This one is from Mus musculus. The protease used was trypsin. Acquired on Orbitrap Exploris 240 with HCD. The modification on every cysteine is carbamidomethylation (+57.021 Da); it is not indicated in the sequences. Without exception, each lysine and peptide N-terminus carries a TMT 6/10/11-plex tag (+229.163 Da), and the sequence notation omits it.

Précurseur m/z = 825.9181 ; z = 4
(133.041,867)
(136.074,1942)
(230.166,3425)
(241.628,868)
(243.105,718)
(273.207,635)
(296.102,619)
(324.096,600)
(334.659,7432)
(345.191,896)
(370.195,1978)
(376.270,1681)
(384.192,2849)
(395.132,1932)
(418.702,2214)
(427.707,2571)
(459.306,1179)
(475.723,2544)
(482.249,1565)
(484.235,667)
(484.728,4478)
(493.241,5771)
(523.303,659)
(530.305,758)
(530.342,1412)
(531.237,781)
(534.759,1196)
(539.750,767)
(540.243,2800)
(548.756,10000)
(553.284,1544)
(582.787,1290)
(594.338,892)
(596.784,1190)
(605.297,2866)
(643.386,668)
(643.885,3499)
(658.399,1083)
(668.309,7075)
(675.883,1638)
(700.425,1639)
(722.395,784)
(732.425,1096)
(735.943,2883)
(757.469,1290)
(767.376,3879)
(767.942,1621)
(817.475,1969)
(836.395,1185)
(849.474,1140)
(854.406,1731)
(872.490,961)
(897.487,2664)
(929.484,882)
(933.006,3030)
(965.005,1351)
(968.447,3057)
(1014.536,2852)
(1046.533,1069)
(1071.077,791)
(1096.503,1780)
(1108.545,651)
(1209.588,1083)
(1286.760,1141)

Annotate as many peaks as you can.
{"376.270": "y_1", "523.303": "y_2", "594.338": "y_3", "722.395": "y_4", "675.883": "y_8^2+", "732.425": "y_9^2+", "767.942": "y_10^2+", "849.474": "y_11^2+", "929.484": "y_12^2+", "965.005": "y_13^2+", "1046.533": "y_14^2+", "345.191": "b_1", "482.249": "b_2", "241.628": "b_2^2+", "553.284": "b_3", "668.309": "b_4", "334.659": "b_4^2+", "767.376": "b_5", "384.192": "b_5^2+", "854.406": "b_6", "427.707": "b_6^2+", "968.447": "b_7", "484.728": "b_7^2+", "1096.503": "b_8", "548.756": "b_8^2+", "1209.588": "b_9", "605.297": "b_9^2+", "459.306": "y_2-64", "530.342": "y_3-64", "658.399": "y_4-64", "757.469": "y_5-64", "872.490": "y_6-64", "1286.760": "y_8-64", "643.885": "y_8-64^2+", "700.425": "y_9-64^2+", "735.943": "y_10-64^2+", "817.475": "y_11-64^2+", "897.487": "y_12-64^2+", "933.006": "y_13-64^2+", "1014.536": "y_14-64^2+", "836.395": "b_6-18", "418.702": "b_6-18^2+", "475.723": "b_7-18^2+", "539.750": "b_8-18^2+", "540.243": "b_8-17^2+", "596.784": "b_9-17^2+", "243.105": "int(NQ)", "296.102": "int(CY-28)", "324.096": "int(CY)", "395.132": "int(YAC)", "530.305": "int(GKD)", "643.386": "int(IGKD)", "133.041": "immonium C(cam)", "136.074": "immonium Y", "230.166": "intact tag"}

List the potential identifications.
DHADVSNQLYACYAIGKDVQAM[Oxidation]K 99%

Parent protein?
V-type proton ATPase subunit B, brain isoform (Atp6v1b2, P62814), residues 414 to 436.

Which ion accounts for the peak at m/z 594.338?
At m/z 594.338 the ion is y_3, which denotes the last 3 residues (AMK), charge 1+.